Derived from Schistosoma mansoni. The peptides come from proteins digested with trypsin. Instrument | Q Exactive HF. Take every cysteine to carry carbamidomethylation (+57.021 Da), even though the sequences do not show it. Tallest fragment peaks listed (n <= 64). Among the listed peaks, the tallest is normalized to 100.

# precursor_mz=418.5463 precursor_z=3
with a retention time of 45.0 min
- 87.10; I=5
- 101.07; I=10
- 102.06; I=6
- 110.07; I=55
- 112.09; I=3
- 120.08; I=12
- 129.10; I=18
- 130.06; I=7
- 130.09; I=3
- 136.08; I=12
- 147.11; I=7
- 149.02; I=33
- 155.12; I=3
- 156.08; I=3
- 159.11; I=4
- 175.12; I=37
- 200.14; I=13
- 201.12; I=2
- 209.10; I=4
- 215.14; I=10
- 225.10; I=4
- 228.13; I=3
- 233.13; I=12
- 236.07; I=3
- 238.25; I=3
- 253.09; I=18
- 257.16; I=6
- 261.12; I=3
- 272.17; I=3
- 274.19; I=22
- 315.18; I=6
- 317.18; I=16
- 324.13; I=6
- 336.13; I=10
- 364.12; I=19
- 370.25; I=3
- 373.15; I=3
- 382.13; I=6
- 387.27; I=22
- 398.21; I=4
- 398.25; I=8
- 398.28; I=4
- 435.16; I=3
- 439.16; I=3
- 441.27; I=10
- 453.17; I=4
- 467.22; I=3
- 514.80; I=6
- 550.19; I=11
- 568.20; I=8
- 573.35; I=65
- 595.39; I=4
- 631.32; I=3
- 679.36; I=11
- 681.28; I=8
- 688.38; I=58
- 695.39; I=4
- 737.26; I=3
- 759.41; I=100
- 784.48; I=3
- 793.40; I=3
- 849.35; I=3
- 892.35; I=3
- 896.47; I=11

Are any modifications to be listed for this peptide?
No, there is none to report.

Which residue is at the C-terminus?
R, that is, arginine.

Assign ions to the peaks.
175.12 = y1 | 274.19 = y2 | 387.27 = y3 | 573.35 = y4 | 688.38 = y5 | 759.41 = y6 | 896.47 = y7 | 681.28 = b6 | 257.16 = y2-NH3 | 370.25 = y3-NH3 | 849.35 = b7-H2O | 215.14 = a2 | 209.10 = int(HA) | 225.10 = int(DH-CO) | 253.09 = int(DH) | 324.13 = int(DHA) | 364.12 = int(EDH-H2O) | 373.15 = int(ADW) | 382.13 = int(EDH) | 439.16 = int(DHAD) | 453.17 = int(EDHA) | 102.06 = immonium E | 110.07 = immonium H | 112.09 = immonium R-NH3

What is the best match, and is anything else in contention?
* LEDHADWLVR 99%

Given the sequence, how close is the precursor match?
Calc. m/z 418.5473, error -2.4 ppm.

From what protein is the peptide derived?
Surfeit locus protein, putative (A0A3Q0KTC7), residues 18 to 27.